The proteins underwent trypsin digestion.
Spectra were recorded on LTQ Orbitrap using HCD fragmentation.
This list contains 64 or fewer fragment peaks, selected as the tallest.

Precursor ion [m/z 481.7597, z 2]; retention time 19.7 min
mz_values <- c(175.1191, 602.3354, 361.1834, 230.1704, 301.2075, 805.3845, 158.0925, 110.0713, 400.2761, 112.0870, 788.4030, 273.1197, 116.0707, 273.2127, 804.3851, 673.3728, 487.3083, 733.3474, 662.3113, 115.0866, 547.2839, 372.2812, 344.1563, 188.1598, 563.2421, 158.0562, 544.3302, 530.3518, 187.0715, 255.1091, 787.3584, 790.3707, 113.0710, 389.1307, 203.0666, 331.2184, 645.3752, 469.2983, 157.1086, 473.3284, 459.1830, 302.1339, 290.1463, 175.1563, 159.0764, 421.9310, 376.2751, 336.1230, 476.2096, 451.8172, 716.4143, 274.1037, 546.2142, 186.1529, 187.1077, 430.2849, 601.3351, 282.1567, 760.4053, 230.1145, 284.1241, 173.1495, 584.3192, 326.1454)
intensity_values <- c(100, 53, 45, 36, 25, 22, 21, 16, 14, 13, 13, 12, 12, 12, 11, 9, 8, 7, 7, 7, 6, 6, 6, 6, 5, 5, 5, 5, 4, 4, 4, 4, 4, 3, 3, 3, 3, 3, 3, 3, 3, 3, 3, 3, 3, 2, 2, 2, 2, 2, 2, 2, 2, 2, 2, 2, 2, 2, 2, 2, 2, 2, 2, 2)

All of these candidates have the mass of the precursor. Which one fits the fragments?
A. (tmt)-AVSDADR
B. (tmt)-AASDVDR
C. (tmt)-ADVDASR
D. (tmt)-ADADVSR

(tmt)-AVSDADR, choice A.

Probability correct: 99%
Ions assigned: 175.1191 is y1 | 290.1463 is y2 | 361.1834 is y3 | 476.2096 is y4 | 563.2421 is y5 | 662.3113 is y6 | 301.2075 is b1 | 400.2761 is b2 | 487.3083 is b3 | 602.3354 is b4 | 673.3728 is b5 | 788.4030 is b6 | 157.1086 is y1-18 | 158.0925 is y1-17 | 273.1197 is y2-17 | 344.1563 is y3-17 | 459.1830 is y4-17 | 546.2142 is y5-17 | 469.2983 is b3-18 | 584.3192 is b4-18 | 273.2127 is a1 | 372.2812 is a2 | 645.3752 is a5 | 760.4053 is a6 | 159.0764 is DA-28 internal | 187.0715 is DA internal | 187.1077 is VS internal | 203.0666 is SD internal | 274.1037 is SDA internal | 284.1241 is VSD-18 internal | 302.1339 is VSD internal | 389.1307 is SDAD internal | 112.0870 is Imm-R-17 | 230.1704 is intact tag